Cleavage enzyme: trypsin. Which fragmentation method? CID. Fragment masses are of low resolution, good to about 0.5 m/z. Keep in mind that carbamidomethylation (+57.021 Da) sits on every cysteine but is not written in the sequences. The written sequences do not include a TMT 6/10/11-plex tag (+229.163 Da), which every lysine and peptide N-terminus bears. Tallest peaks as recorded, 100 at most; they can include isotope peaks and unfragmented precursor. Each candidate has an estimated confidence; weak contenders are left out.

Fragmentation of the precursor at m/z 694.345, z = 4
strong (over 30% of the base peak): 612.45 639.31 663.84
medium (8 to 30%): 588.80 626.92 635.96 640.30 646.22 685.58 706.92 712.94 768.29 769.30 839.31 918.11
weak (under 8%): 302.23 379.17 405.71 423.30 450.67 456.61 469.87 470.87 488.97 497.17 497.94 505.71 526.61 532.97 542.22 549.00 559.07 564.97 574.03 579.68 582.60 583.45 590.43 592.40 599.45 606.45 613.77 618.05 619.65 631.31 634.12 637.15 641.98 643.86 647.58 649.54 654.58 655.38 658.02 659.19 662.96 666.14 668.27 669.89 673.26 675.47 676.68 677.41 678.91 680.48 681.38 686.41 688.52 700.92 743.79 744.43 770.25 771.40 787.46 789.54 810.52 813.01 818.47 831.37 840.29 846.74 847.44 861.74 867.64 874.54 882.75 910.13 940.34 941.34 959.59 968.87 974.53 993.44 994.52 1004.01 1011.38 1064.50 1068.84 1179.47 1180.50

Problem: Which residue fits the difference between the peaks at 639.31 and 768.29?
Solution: The observed gap, 128.98, agrees with the residue mass of glutamate (E), 129.04.

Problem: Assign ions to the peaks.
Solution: 639.31 (y5+), 768.29 (y6+ +E), 839.31 (y7+ +A), 940.34 (y8+ +T), 673.26 (b5+), 469.87 (b7++ +HQ), 592.40 (b10++ +ASS), 635.96 (b11++ +S), 789.54 (b14++ +PPI), 918.11 (b17++ +DAA), 993.44 (y9-H2O+), 626.92 (b11-H2O++), 769.30 (y6+ 13C), 840.29 (y7+ 13C), 941.34 (y8+ 13C), 994.52 (y9-H2O+ 13C)

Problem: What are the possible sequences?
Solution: ETAAAHQASSSPPIDAATAEPYGFR
Assignment confidence: 0.99

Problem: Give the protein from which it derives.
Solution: Microtubule-associated protein 1B (Map1b, P14873), residues 1805 to 1829.

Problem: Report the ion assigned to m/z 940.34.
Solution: Ion: y8+. m/z: 940.34. Corresponds to the last 8 residues (TAEPYGFR), charge 1+.

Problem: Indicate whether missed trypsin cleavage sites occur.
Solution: No.